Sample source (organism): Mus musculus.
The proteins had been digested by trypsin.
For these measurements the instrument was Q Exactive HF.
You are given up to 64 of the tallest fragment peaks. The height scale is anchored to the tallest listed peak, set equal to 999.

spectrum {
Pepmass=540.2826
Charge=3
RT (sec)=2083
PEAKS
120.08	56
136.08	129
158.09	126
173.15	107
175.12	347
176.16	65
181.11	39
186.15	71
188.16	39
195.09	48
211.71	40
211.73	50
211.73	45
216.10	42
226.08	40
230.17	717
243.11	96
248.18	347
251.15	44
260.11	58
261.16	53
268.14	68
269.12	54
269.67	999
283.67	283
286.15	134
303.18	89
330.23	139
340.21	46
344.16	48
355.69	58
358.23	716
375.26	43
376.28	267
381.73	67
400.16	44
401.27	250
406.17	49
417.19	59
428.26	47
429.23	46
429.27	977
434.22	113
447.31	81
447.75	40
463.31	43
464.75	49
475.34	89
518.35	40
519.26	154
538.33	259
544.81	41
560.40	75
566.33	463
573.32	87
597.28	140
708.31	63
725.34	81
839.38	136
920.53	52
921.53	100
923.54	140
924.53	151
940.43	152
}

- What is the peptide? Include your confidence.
  1. (+229.16)-QAHLTNQYMQR [0.99]

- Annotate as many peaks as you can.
  b2 (429.27) | tag ion (230.17) | b1 (358.23) | b3 (566.33) | y1 (175.12) | b3++ (283.67) | a3 (538.33) | a2 (401.27) | y7 (940.43) | y4 (597.28) | a1 (330.23) | y6 (839.38) | y2-NH3 (286.15) | immonium Y (136.08) | y1-NH3 (158.09) | y3 (434.22) | int NQ (243.11) | y2 (303.18) | y5 (725.34) | b5-H2O++ (381.73) | y5-NH3 (708.31) | y3-NH3 (417.19) | int MQ (260.11) | int NQY (406.17) | int TNQ (344.16) | b4++ (340.21) | int HL (251.15) | int TN (216.10) | b6++ (447.75)

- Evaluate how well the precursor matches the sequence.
  Compared with the calculated m/z (540.2822), the error amounts to +0.7 ppm.

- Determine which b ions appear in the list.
  b1, b2, b3, b4 and b6.

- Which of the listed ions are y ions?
  y1, y2, y3, y4, y5, y6 and y7.